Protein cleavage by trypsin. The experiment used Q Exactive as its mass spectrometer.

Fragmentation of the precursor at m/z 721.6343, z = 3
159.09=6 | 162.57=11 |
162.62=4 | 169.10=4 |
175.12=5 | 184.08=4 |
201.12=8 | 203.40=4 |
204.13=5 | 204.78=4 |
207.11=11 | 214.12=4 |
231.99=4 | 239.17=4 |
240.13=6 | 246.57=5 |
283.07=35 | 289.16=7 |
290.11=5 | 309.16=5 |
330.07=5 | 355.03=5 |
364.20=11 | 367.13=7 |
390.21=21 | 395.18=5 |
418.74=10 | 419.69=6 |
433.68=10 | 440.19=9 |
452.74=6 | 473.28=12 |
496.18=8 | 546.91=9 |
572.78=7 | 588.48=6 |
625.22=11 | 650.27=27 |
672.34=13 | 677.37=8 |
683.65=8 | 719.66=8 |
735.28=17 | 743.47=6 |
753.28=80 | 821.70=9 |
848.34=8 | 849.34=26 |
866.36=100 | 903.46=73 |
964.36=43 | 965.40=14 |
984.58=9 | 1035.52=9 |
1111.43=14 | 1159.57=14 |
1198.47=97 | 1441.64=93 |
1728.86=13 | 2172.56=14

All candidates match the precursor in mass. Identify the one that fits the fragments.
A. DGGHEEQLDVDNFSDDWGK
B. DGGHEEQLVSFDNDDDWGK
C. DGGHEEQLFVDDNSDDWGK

B
Series b and y, matched ions: 9 for A, 14 for B and 9 for C.

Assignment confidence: very strong
Peak annotations:
866.36	b8
1198.47	y10
753.28	b7
964.36	y8
849.34	y7
390.21	y3
735.28	y6
1111.43	y9
625.22	b6
433.68	b8++
496.18	b5
848.34	b8-H2O
367.13	b4
159.09	immonium W
204.13	y2
184.08	b4++